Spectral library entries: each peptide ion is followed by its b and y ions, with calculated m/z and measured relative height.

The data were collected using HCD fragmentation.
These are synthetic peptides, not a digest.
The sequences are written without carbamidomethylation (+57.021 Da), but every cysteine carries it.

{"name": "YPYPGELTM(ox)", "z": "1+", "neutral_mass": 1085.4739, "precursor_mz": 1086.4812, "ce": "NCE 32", "data": {"166.053": [70, "y1"], "261.123": [290, "b2"], "267.101": [160, "y2"], "380.185": [70, "y3"], "424.187": [120, "b3"], "509.228": [10, "y4"], "521.239": [70, "b4"], "566.249": [20, "y5"], "578.261": [40, "b5"], "663.302": [999, "y6"], "707.304": [160, "b6"], "820.388": [110, "b7"], "826.365": [110, "y7"], "921.435": [50, "b8"], "923.418": [60, "y8"]}}

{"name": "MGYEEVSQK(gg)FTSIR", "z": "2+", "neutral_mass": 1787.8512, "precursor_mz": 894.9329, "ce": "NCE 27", "data": {"175.119": [120, "y1"], "189.069": [30, "b2"], "288.203": [60, "y2"], "352.133": [130, "b3"], "375.235": [170, "y3"], "476.283": [220, "y4"], "481.175": [120, "b4"], "540.793": [20, "y8^2+"], "590.328": [20, "y9^2+"], "610.218": [190, "b5"], "623.351": [260, "y5"], "654.849": [30, "y10^2+"], "709.286": [140, "b6"], "719.370": [70, "y11^2+"], "796.318": [30, "b7"], "800.902": [70, "y12^2+"], "829.413": [80, "y13^2+"], "865.489": [250, "y6"], "924.377": [30, "b8"], "993.548": [220, "y7"], "1080.580": [999, "y8"], "1166.515": [70, "b9"], "1179.648": [360, "y9"], "1308.691": [240, "y10"], "1313.583": [30, "b10"], "1414.631": [30, "b11"], "1437.733": [90, "y11"], "1614.747": [20, "b13"], "1657.818": [20, "y13"]}}

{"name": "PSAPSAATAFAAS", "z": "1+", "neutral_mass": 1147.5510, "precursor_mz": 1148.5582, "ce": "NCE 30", "data": {"256.129": [849, "b3"], "353.182": [300, "b4"], "440.214": [370, "b5"], "511.251": [729, "b6"], "582.288": [999, "b7"], "683.336": [519, "b8"], "754.373": [729, "b9"], "893.436": [460, "y10"], "901.441": [619, "b10"], "972.479": [400, "b11"], "1043.516": [340, "b12"]}}

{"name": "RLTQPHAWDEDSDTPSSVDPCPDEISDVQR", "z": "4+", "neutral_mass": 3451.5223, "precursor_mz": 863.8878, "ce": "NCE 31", "data": {"175.119": [50, "y1"], "303.178": [40, "y2"], "367.209": [60, "b6^2+"], "371.240": [20, "b3"], "402.246": [200, "y3"], "402.727": [60, "b7^2+"], "495.767": [40, "b8^2+"], "499.299": [250, "b4"], "517.273": [50, "y4"], "529.759": [160, "y9^2+"], "551.581": [20, "b14^3+"], "553.281": [80, "b9^2+"], "596.352": [20, "b5"], "604.305": [240, "y5"], "609.775": [90, "y10^2+"], "617.802": [60, "b10^2+"], "658.301": [210, "y11^2+"], "675.315": [160, "b11^2+"], "715.814": [20, "y12^2+"], "717.389": [150, "y6"], "718.831": [70, "b12^2+"], "733.410": [170, "b6"], "776.345": [480, "b13^2+"], "804.448": [150, "b7"], "808.865": [30, "y14^2+"], "826.869": [410, "b14^2+"], "846.432": [210, "y7"], "875.395": [40, "b15^2+"], "900.907": [30, "y16^2+"], "918.911": [40, "b16^2+"], "961.458": [100, "y8"], "990.527": [70, "b8"], "1011.961": [20, "b18^2+"], "1058.511": [999, "y9"], "1069.475": [200, "b19^2+"], "1105.554": [70, "b9"], "1198.016": [20, "b21^2+"], "1218.542": [80, "y10"], "1234.596": [30, "b10"], "1315.595": [480, "y11"], "1349.623": [40, "b11"], "1430.622": [70, "y12"], "1551.682": [70, "b13"], "1652.730": [60, "b14"]}}

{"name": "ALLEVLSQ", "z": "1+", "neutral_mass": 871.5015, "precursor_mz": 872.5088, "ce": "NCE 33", "data": {"147.076": [130, "y1"], "185.128": [340, "b2"], "234.108": [350, "y2"], "298.213": [519, "b3"], "347.193": [90, "y3"], "427.255": [999, "b4"], "446.261": [40, "y4"], "526.324": [549, "b5"], "639.408": [60, "b6"], "726.440": [20, "b7"]}}